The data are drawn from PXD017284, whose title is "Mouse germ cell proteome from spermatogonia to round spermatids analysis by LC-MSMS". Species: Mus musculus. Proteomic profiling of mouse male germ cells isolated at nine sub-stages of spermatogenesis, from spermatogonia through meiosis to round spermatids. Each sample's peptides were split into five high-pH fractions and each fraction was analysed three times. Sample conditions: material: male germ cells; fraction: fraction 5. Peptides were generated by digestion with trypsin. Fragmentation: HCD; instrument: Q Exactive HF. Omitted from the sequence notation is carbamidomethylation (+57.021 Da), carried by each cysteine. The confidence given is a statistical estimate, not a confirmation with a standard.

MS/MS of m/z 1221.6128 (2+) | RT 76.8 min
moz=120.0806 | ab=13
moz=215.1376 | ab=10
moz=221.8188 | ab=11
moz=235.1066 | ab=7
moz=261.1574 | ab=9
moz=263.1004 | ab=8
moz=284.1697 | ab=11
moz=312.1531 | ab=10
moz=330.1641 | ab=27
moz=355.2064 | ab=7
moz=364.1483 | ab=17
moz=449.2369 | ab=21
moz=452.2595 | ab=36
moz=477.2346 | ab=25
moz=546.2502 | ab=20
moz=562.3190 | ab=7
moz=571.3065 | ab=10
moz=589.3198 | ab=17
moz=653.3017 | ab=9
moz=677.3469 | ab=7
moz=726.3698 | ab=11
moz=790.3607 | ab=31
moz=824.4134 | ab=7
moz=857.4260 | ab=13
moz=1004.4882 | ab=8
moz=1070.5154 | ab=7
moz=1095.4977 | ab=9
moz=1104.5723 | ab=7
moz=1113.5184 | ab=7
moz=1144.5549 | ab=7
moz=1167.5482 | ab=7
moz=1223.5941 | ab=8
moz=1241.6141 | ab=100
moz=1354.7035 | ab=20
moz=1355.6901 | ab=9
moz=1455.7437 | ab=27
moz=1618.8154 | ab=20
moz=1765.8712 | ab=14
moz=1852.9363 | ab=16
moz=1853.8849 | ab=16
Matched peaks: y11 (1241.6141); y4 (452.2595); y13 (1455.7437); b3 (330.1641); b4 (477.2346); a4 (449.2369); y12 (1354.7035); y14 (1618.8154); y5 (589.3198); TDF internal (364.1483); b16 (1853.8849); y15 (1765.8712); immonium F (120.0806); y7 (857.4260); y2 (284.1697); y6 (726.3698); b2 (215.1376); b3-H2O (312.1531); FL internal (261.1574); PSTVMH internal (653.3017); y11-H2O (1223.5941); DF internal (263.1004); y10 (1144.5549); SF internal (235.1066); y3 (355.2064); b7 (824.4134); b6 (677.3469); b9-H2O (1070.5154)
Candidate sequences:
- LTDFLSFYTLPSTVMHHPAHK (0.99)
Modifications: none
Calculated monoisotopic mass: 2441.2202 Da
Error: -3.7 ppm
Matched intensity: 77%
From protein: Glycylpeptide N-tetradecanoyltransferase 2 (Nmt2, O70311)
Measured neutral mass: 2441.211 Da